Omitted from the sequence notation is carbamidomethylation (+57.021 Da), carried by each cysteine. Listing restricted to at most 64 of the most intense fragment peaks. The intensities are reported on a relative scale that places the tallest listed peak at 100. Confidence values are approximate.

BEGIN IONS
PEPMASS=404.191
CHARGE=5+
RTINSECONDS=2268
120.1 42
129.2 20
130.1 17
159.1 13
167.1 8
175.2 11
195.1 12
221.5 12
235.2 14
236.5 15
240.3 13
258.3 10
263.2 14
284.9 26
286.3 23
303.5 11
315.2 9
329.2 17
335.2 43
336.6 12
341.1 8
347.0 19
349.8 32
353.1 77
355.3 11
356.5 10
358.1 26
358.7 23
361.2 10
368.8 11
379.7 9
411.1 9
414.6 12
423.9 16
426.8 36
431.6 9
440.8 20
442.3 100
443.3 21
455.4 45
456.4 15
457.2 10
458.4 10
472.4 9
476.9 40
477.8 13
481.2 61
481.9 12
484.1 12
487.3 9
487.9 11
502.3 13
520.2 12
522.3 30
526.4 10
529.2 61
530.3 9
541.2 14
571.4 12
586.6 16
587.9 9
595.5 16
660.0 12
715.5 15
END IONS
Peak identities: y1 (175.2), y2 (335.2), y4 (529.2), y5 (715.5), y6++ (426.8), y7++ (455.4), y8+++ (353.1), y9++ (586.6), y10++ (660.0), b4 (442.3), b5 (571.4), b5++ (286.3), b7++ (423.9), b8++ (481.2), y3 or b8-H2O++ (472.4), imm F (120.1), imm W (159.1), b4 M+1 (443.3), y4 M+1 (530.3)
Proposed sequence: LGRN(+0.98)EKFDFGHWGHCR 0.95
Elemental formula: C89H125N29O24S | Calculated monoisotopic mass: 2015.9173 Da | Observed mass: 2015.919 Da | Order taken from the database: L1-N4, G13-H14

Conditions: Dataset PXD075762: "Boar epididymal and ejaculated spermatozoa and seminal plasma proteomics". The biological material was derived from Sus scrofa domesticus. The sample: strain: Pietrain; material: ejaculated spermatozoa; health: mature fertile; fraction: gel band 19; extract: SDS extraction, SDS-PAGE in-gel tryptic digest. The proteins had been digested by trypsin. MS/MS on LTQ Orbitrap Velos, fragmentation by CID. Fragments were measured at unit resolution, so match them within 0.5 m/z.